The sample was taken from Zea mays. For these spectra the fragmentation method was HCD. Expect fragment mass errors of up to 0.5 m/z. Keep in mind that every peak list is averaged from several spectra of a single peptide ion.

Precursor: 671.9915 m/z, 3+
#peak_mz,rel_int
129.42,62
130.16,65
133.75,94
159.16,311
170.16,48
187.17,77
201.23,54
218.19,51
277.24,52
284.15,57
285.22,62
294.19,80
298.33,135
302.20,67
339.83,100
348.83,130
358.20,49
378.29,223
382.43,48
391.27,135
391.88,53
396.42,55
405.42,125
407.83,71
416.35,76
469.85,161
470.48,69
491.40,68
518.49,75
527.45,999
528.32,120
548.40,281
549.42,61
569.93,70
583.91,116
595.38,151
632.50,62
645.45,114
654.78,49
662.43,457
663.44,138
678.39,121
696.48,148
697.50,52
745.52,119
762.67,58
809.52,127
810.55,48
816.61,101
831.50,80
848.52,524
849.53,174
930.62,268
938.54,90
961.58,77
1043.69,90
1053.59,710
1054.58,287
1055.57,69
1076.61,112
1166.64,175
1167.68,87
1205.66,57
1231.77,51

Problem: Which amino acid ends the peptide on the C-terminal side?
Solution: That is lysine (K).

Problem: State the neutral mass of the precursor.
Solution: A neutral mass of 2012.953 Da follows from (m/z − 1.00728) × 3.

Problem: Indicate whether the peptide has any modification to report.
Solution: Yes: carbamidomethylation on C14.

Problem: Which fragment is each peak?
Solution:
218.19  y2 +AK
378.29  y3 +C[Carbamidomethyl]
491.40  y4 +L
548.40  y5 +G
662.43  y6 +N
848.52  y7 +W
961.58  y8 +I
1076.61  y9 +D
1205.66  y10 +E
294.19  b2 +HR
595.38  b4 +WD
298.33  b4^2
696.48  b5 +T
348.83  b5^2
809.52  b6 +L
405.42  b6^2
938.54  b7 +E
469.85  b7^2
1053.59  b8 +D
527.45  b8^2
1166.64  b9 +I
583.91  b9^2
762.67  b12^2 +WNG
130.16  y1-17
201.23  y2-17
645.45  y6-17
831.50  y7-17
277.24  b2-17
678.39  b5-18
518.49  b8-18^2
159.16  imm W
549.42  y5+i
663.44  y6+i
697.50  b5+i
810.55  b6+i
849.53  y7+i
1054.58  b8+i
1167.68  b9+i

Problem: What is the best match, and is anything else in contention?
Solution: HRWDTLEDIWNGLC[Carbamidomethyl]AK 0.99